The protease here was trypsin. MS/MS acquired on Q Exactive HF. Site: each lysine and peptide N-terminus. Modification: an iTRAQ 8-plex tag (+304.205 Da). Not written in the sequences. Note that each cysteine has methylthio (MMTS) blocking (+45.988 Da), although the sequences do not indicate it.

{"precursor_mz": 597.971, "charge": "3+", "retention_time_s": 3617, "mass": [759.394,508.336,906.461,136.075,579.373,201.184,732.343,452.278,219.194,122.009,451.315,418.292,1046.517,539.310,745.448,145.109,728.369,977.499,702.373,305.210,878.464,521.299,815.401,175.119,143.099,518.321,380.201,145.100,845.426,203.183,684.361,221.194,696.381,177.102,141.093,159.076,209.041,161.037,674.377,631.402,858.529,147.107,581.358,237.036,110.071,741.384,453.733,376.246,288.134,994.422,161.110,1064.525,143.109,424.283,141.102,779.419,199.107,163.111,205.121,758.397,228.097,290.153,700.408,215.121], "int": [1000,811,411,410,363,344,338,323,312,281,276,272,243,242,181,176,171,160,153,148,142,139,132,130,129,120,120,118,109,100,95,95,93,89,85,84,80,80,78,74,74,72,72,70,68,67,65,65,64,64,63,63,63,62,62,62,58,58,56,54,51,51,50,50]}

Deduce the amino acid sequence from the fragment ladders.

The precursor ion (m/z 597.971, charge 3+) has a neutral mass of 1790.891 Da.

Here is the y series, read from the C-terminus and starting from water plus a proton (19.018):
y1 451.315: +432.297 = K(+304.21)
y2 508.336: +57.021 = G
y3 579.373: +71.037 = A
y4 728.369: +148.996 = C(+45.99)
y5 815.401: +87.032 = S
Gap between the last y ion and the whole peptide (MH+): 976.50 = an open gap

b series, N-terminal residue first, counted from a proton (1.007):
b1 452.278: +451.271 = F with the terminal +304.21
b2 539.310: +87.032 = S
b3 702.373: +163.063 = Y
b4 759.394: +57.021 = G
b5 906.461: +147.067 = F
b6 977.499: +71.038 = A
b7 1064.525: +87.026 = S

The matched sequence, FSYGFASCAGK, has a theoretical mass of 1790.895 Da.

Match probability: 0.99
Marked peaks:
imm. Y 136.075
int AS 159.076
int SC-CO 209.041
int SC 237.036
intact tag 305.210
a1 424.283
y1 451.315
b1 452.278
y2 508.336
b2-H2O 521.299
b2 539.310
y3 579.373
a3 674.377
b3-H2O 684.361
b3 702.373
y4 728.369
b4-H2O 741.384
b4 759.394
y5 815.401
a5 878.464
b5 906.461
b6 977.499
b7-H2O 1046.517
b7 1064.525